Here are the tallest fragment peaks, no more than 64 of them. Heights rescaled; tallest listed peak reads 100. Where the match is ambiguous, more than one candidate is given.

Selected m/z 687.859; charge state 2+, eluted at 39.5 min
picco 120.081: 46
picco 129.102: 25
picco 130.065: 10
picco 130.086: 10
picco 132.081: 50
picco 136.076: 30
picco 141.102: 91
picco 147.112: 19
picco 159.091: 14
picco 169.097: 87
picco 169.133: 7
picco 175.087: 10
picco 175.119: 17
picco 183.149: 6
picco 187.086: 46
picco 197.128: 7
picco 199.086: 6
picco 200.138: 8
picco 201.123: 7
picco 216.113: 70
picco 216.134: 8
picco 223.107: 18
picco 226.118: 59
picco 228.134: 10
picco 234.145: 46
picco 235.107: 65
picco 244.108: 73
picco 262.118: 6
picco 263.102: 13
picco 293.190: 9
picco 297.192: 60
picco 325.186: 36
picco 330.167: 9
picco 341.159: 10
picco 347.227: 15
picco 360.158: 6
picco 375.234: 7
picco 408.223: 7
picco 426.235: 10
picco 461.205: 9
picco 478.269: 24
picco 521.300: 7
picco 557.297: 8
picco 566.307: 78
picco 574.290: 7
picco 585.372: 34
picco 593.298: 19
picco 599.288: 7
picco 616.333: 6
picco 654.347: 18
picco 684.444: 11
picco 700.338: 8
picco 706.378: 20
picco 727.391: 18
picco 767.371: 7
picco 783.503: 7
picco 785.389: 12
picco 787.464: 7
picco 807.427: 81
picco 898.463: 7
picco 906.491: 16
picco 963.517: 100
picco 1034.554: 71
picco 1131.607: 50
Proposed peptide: GWPAGVTLDMISK
Confidence: 0.99
Modified residues: none; Chemical formula: C62H99N15O18S; Theoretical neutral mass: 1373.7013 Da; Source protein: Low-density lipoprotein receptor-related protein 2 (LRP2, P98164); Residues: 557-569; Precursor neutral mass: 1373.703 Da; Order taken from the database: G1-W2
Marked peaks:
- 129.102: y1-H2O
- 130.086: y1-NH3
- 141.102: PA-CO internal
- 147.112: y1
- 159.091: Imm-W
- 169.097: PA internal
- 201.123: VT internal
- 216.113: a2
- 216.134: y2-H2O
- 226.118: PAG internal
- 228.134: AGV internal
- 234.145: y2
- 244.108: b2
- 325.186: PAGV internal
- 330.167: TLD internal
- 341.159: b3
- 347.227: y3
- 360.158: LDM internal
- 426.235: PAGVT internal
- 461.205: TLDM internal
- 478.269: y4
- 557.297: y11-H2O++
- 566.307: y11++
- 593.298: y5
- 706.378: y6
- 807.427: y7
- 906.491: y8
- 963.517: y9
- 1034.554: y10
- 1131.607: y11

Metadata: Sample source (organism): Homo sapiens. Sample conditions: material: urine; clinical group: healthy; extract: protein fraction (ultrafiltration retentate, digested); fraction: fraction 3-5; method: LC-MS/MS, Q Exactive. The technique used to fragment the peptides was HCD.